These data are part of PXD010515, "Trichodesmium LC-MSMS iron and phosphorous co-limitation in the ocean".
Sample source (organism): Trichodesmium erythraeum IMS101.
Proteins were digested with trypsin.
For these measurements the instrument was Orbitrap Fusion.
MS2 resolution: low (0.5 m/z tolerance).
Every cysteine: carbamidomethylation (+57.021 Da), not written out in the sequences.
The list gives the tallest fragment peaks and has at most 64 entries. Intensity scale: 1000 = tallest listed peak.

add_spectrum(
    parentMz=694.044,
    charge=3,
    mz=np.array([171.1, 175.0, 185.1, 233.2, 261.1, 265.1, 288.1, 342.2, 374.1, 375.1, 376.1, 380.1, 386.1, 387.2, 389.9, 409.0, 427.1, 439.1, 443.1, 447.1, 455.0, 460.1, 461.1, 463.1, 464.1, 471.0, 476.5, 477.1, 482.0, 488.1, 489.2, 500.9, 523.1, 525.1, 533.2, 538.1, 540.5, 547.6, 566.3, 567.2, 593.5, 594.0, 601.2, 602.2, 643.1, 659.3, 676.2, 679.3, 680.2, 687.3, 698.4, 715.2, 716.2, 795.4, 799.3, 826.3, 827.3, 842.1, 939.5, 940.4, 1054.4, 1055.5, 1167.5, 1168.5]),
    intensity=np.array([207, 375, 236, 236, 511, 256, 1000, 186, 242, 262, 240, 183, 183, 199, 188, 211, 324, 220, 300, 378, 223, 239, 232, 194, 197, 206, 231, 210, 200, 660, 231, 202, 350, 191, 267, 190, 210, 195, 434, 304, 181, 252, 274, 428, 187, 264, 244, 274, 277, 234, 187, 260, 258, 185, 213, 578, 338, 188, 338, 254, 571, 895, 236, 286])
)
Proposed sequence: M[Oxidation]LNIINPTIDLFLYDLR
Confidence: 0.99
Matched intensity: 37%; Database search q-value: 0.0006; Source protein: Uncharacterized protein (Tery_2469, Q111Z5); Neutral mass: 2079.110 Da; Order taken from the database: M1-L2, P7-T8, Y14-D15
Identified fragments:
175.0 → y1 +R
288.1 → y2 +L
566.3 → y4 +YD
679.3 → y5 +L
826.3 → y6 +F
939.5 → y7 +L
1054.4 → y8 +D
1167.5 → y9 +I
261.1 → b2 +M[Oxidation]L
375.1 → b3 +N
488.1 → b4 +I
601.2 → b5 +I
715.2 → b6 +N
386.1 → y3-NH3
489.2 → b4+i
827.3 → y6+i
940.4 → y7+i